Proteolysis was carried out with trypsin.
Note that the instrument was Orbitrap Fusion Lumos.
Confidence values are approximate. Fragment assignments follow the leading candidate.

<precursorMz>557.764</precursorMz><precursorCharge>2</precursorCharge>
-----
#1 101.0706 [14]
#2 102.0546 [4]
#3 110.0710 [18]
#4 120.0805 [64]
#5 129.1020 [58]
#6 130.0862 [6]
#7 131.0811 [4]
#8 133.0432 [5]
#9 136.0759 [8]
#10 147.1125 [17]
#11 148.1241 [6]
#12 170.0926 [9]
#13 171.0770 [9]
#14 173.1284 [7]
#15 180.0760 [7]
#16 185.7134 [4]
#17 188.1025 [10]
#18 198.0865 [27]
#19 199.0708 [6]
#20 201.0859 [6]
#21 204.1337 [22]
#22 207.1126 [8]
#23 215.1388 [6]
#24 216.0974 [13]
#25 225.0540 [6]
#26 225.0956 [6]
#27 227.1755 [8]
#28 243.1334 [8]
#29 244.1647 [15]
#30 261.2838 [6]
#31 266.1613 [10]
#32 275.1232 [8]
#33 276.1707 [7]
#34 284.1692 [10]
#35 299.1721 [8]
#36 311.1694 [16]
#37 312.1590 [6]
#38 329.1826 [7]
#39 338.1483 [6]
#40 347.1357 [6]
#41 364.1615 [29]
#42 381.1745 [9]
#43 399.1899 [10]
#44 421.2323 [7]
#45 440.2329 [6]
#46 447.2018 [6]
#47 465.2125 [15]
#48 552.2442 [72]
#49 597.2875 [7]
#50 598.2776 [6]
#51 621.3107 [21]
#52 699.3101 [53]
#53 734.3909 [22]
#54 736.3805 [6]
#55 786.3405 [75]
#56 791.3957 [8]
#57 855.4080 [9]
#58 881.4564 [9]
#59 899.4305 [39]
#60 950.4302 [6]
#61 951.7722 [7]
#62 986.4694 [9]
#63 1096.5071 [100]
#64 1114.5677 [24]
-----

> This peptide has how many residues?
Number of residues: 10.

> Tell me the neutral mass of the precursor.
1113.513 Da, the result of (m/z minus 1.00728) times 2.

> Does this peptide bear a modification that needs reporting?
Yes - carbamidomethylation on C8.

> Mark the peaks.
* 101.0706 = a1
* 120.0805 = F immonium
* 129.1020 = y1-H2O
* 130.0862 = y1-NH3
* 133.0432 = C(cam) immonium
* 147.1125 = y1
* 188.1025 = a2
* 198.0865 = b2-H2O
* 199.0708 = b2-NH3
* 204.1337 = y2
* 216.0974 = b2
* 311.1694 = b3-H2O
* 312.1590 = b3-NH3
* 329.1826 = b3
* 347.1357 = y3-NH3
* 364.1615 = y3
* 399.1899 = b4-NH3
* 447.2018 = y4-H2O
* 465.2125 = y4
* 552.2442 = y5
* 699.3101 = y6
* 786.3405 = y7
* 899.4305 = y8
* 986.4694 = y9

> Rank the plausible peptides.
QSLSFSTC[Carbamidomethyl]GK
Estimated confidence: 0.99
Alternative assignments: none